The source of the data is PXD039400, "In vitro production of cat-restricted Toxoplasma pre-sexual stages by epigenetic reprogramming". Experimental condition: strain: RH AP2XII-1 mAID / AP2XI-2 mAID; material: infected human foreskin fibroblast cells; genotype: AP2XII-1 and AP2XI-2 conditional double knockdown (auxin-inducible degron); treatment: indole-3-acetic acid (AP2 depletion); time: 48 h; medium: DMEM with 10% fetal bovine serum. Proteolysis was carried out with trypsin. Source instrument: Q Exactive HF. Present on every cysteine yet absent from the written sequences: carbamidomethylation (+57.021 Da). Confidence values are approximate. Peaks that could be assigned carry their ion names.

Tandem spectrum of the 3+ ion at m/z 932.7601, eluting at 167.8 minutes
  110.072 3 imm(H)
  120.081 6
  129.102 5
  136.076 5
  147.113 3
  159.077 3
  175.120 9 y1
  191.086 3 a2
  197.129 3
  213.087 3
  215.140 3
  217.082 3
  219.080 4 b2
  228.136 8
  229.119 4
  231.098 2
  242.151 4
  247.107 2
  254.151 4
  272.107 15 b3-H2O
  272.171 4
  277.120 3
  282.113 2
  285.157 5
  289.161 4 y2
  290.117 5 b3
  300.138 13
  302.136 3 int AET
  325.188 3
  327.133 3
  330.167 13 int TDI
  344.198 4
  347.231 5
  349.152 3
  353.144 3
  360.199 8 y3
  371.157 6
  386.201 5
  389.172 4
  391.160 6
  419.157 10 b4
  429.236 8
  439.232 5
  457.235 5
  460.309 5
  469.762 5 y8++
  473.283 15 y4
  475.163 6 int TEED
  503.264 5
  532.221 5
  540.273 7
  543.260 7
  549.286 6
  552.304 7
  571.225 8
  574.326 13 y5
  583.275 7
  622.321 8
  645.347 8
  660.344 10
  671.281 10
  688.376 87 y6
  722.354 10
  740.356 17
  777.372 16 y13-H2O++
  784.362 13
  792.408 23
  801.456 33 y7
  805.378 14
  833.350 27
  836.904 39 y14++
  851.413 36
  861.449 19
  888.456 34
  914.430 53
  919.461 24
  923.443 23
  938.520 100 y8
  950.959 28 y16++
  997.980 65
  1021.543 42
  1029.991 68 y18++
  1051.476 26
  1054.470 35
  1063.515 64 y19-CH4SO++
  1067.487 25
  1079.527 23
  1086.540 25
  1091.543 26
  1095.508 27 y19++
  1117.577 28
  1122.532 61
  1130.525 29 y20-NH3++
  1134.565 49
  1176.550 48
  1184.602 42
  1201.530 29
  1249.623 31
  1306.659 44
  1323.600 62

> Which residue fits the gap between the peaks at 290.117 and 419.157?
The two peaks differ by 129.040; this matches glutamate (E), residue mass 129.043.

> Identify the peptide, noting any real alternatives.
#1 MSAETSMGTDITEEDLM[Oxidation]HINTLANR (prob. 0.99)

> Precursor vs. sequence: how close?
A theoretical m/z of 932.7543 puts the error at +6.2 ppm.

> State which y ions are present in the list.
y1, y2, y3, y4, y5, y6, y7, y8, y14, y16, y18 and y19.

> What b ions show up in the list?
b2, b3 and b4.

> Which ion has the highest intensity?
The ion at m/z 938.520 is y8, corresponding to the last 8 residues (HINTLANR), charge 1+.